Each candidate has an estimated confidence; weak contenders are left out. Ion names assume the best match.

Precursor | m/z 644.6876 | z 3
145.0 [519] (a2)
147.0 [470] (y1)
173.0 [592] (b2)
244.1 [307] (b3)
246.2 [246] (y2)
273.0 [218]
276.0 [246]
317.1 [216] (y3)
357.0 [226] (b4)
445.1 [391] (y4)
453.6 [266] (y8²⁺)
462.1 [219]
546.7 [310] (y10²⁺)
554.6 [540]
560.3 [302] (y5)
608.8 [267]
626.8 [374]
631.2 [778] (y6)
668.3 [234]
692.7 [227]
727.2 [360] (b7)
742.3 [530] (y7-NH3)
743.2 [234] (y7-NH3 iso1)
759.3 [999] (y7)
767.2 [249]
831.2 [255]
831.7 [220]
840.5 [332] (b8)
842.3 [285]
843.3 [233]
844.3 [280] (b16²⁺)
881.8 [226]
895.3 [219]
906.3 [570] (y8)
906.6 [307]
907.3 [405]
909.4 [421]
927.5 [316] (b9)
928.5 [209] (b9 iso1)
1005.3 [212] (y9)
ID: TAAIKELLSVM[Oxidation]QADQAVK (0.99)
PTMs: oxidation on M11 | Elemental formula: C83H146N22O28S | Theoretical neutral mass: 1931.0398 Da | Precursor mass error: +0.6 ppm | Backbone bonds with an ion: 14 of 17 | Precursor neutral mass: 1931.041 Da

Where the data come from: Organism: Cupriavidus necator H16. Sample details: strain: H16 (ATCC 17699); material: cell pellet; medium: defined minimal medium DSM 55 modified. Digest: trypsin. Spectra from Orbitrap Fusion Lumos. Expect fragment mass errors of up to 0.5 m/z.